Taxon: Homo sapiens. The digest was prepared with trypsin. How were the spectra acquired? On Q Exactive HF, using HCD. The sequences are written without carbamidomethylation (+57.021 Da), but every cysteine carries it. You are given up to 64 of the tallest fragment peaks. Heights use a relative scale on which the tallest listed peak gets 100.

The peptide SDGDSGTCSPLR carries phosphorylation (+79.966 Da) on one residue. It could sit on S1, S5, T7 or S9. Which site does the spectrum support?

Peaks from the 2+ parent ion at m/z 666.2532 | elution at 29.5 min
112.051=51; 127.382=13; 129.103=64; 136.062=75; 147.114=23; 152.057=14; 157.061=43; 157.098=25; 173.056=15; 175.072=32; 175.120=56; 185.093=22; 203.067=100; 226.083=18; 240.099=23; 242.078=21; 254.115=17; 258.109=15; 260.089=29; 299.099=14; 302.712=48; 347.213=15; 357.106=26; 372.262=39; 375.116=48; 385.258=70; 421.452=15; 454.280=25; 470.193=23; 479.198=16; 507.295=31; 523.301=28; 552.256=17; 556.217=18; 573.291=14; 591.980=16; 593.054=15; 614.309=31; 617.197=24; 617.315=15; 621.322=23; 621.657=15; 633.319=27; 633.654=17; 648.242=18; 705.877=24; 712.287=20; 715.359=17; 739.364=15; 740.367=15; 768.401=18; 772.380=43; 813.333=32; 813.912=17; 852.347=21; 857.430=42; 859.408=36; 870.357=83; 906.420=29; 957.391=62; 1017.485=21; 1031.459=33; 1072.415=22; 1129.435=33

On the basis of y4 at 552.256 and y5 at 712.287, the site that fits is S9, not T7. A fit to y5 at 712.287, y6 at 813.333 and y7 at 870.357 is obtained with S9 and not with S5. On the basis of b2 at 203.067, y7 at 870.357 and y8 at 957.391, the site that fits is S9, not S1. The residue carrying it is S9: SDGDSGTCS(+79.97)PLR.

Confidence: 99%
Ion assignments: int. DG = 173.06; a2 = 175.07; y1 = 175.12; b2 = 203.07; b3-H2O = 242.08; b3 = 260.09; b4-H2O = 357.11; b4 = 375.12; y3 = 385.26; y4-H3PO4 = 454.28; y8-H2O^2+ = 470.19; y8^2+ = 479.20; y4 = 552.26; y10-H2O^2+ = 556.22; y5-H3PO4 = 614.31; y5 = 712.29; y6-H3PO4 = 715.36; y7-H3PO4 = 772.38; y6 = 813.33; y7-H2O = 852.35; y8-H3PO4 = 859.41; y7 = 870.36; y8 = 957.39; y10-H3PO4 = 1031.46; y9 = 1072.42; y10 = 1129.44